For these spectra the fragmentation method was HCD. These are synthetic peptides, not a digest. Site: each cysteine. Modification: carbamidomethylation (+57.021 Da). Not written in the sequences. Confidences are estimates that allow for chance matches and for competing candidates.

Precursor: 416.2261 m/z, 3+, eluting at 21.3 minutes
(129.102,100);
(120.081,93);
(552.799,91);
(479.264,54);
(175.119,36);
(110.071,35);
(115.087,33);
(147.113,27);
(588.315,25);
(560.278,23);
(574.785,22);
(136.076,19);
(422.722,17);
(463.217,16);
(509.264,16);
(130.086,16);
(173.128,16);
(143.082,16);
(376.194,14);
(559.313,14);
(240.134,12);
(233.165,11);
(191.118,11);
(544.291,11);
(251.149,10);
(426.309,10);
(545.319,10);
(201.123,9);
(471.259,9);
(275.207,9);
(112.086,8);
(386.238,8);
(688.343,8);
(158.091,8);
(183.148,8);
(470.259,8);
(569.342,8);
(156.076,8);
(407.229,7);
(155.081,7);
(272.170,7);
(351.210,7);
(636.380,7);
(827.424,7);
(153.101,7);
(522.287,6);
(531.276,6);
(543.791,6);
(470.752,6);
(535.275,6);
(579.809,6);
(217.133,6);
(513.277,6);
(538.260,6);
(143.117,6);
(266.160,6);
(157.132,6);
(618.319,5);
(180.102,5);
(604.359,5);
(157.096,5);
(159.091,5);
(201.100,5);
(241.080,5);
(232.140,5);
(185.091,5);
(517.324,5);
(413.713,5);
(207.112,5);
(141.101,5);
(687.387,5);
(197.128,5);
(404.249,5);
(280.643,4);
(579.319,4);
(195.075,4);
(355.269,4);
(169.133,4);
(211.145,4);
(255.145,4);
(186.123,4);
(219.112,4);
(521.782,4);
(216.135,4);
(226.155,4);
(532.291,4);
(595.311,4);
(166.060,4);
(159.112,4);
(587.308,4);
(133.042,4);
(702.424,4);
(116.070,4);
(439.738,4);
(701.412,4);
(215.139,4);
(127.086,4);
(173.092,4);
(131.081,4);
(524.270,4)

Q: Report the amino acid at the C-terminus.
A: Arginine [R].

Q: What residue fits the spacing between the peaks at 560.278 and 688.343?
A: It works out to 128.065, which fits glutamine (Q) (residue mass 128.059).

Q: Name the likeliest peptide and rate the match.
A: AAFLRQPSGSGR - 99%

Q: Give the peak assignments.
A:
112.086 → Imm-R-NH3
115.087 → a2+
120.081 → Imm-F
143.082 → b2+
157.096 → PS-CO internal
158.091 → y1-NH3+
175.119 → y1+
185.091 → PS internal
191.118 → AF-CO internal
219.112 → AF internal
232.140 → y2+
280.643 → y6++
376.194 → y4+
413.713 → y8-H2O++
422.722 → y8++
470.259 → y9-H2O++
470.752 → y9-NH3++
479.264 → y9++
543.791 → y10-H2O++
544.291 → y10-NH3++
545.319 → FLRQ internal
552.799 → y10++
560.278 → y6+
579.319 → y11-H2O++
579.809 → y11-NH3++
588.315 → y11++
687.387 → b6+
688.343 → y7+
827.424 → y8-NH3+

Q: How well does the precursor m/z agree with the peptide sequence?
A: The calculated value is m/z 416.2265, and the resulting error is -1.1 ppm.

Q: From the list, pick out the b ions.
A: b2 and b6.

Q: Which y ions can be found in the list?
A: y1, y2, y4, y6, y7, y8, y9, y10 and y11.